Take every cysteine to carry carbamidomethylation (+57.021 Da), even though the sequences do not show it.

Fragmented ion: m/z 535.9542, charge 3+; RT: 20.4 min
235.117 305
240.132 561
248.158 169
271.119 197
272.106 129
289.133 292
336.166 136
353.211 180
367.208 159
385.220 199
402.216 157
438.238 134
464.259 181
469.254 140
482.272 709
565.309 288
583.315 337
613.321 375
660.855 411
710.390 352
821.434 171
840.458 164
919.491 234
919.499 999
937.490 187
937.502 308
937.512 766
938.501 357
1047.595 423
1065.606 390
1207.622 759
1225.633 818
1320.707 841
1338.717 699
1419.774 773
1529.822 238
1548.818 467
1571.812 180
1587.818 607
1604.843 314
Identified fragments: 248.158 is y2 +TK, 385.220 is y3 +H, 482.272 is y4 +P, 583.315 is y5 +T, 840.458 is y8 +GSI, 937.512 is y9 +P, 469.254 is y9++, 1065.606 is y10 +K, 1225.633 is y11 +C, 613.321 is y11++, 1338.717 is y12 +L, 1548.818 is y14 +Q(-nh3)V, 367.208 is y3-H2O, 464.259 is y4-H2O, 565.309 is y5-H2O, 919.499 is y9-H2O, 1047.595 is y10-H2O, 1207.622 is y11-H2O, 1320.707 is y12-H2O, 660.855 is y12-H2O++, 1419.774 is y13-H2O, 710.390 is y13-H2O++, 240.132 is a3, 235.117 is internal PH, 289.133 is internal CK, 336.166 is internal TPH, 402.216 is internal LCK
Rank 1: GQ(-nh3)VLCKPGSITPHTK
Conf.: 70%
Lower-ranked matches: anything else [30%]
Measured neutral mass: 1604.841 Da

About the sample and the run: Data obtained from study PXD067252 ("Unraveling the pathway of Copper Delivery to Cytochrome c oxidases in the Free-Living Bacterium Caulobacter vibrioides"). Species sampled: Caulobacter vibrioides NA1000. Recorded for this sample: strain: NA1000; material: whole cells. Cleavage enzyme: trypsin. Spectrometer: timsTOF Pro.